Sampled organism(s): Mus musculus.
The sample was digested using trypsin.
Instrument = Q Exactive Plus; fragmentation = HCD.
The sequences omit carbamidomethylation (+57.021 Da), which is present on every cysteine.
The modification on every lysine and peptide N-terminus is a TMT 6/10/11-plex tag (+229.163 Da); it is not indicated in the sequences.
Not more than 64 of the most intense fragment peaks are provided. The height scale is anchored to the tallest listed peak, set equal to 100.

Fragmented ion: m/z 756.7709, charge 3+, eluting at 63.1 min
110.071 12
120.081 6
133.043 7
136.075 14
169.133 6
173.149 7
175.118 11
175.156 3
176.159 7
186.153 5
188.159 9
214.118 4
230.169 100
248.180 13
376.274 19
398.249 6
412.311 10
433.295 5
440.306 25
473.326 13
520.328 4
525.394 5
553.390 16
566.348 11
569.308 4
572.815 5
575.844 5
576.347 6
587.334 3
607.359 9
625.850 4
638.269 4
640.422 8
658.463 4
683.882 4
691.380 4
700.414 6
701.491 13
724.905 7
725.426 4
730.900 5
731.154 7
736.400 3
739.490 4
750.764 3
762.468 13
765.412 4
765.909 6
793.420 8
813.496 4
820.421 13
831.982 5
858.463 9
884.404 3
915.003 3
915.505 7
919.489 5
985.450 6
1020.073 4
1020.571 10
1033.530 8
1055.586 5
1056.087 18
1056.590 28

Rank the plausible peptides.
#1 PLISVYSEKGESSGK [almost certain, 99%]

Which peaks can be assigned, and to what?
cleaved tag (230.169), b2 (440.306), y1 (376.274), b3 (553.390), Y immonium (136.075), a2 (412.311), y12++ (858.463), y4 (607.359), y6 (793.420), b4 (640.422), y13++ 13C (915.505), y10++ 13C (765.909), y7++ 13C (576.347), y2 (433.295), a3 (525.394), y7++ (575.844), y10++ (765.412), y3 (520.328), b5 (739.490), y9++ (683.882), parent-H2O+++ (750.764), y5 (736.400), y13++ (915.003)

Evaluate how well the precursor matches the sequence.
m/z (calc) = 756.7733; error = -3.2 ppm.

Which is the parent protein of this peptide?
Large ribosomal subunit protein uL4 (Rpl4, Q9D8E6), residues 6 to 20.